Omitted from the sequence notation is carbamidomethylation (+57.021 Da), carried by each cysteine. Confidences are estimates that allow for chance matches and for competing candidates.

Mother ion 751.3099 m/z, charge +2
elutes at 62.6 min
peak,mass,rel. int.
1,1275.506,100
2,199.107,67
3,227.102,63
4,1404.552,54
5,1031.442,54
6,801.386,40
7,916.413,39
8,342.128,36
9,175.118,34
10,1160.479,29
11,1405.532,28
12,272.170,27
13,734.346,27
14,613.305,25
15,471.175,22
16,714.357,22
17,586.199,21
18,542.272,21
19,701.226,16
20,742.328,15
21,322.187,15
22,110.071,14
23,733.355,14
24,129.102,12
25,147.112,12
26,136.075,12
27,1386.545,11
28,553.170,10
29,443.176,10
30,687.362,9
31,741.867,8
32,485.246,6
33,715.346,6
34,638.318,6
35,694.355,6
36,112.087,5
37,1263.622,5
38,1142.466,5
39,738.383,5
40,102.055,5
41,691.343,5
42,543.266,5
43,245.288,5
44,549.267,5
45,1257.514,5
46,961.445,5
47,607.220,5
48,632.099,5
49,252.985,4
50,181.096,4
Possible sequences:
* PEDEDDSTAGYFR 0.99
Mods: none | Theoretical neutral mass: 1500.6005 Da | Precursor error: +3.2 ppm | Explained intensity: 75% | Bonds covered: 12 of 12 | Protein's organism: Rhizobium johnstonii | Observed mass: 1500.605 Da | Peptide ends: one end was not made by the enzyme
Explained peaks: 175.12 (y_1) | 322.19 (y_2) | 485.25 (y_3) | 542.27 (y_4) | 613.31 (y_5) | 714.36 (y_6) | 801.39 (y_7) | 916.41 (y_8) | 1031.44 (y_9) | 1160.48 (y_10) | 1275.51 (y_11) | 1404.55 (y_12) | 227.10 (b_2) | 342.13 (b_3) | 471.18 (b_4) | 586.20 (b_5) | 701.23 (b_6) | 1142.47 (y_10-H2O) | 1257.51 (y_11-H2O) | 1386.55 (y_12-H2O) | 199.11 (a_2) | 443.18 (a_4) | 102.06 (immonium E) | 112.09 (immonium R-NH3) | 136.08 (immonium Y)

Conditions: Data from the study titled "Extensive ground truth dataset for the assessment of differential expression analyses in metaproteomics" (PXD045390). Digested with trypsin. Instrument and fragmentation method: Orbitrap Exploris 480, HCD.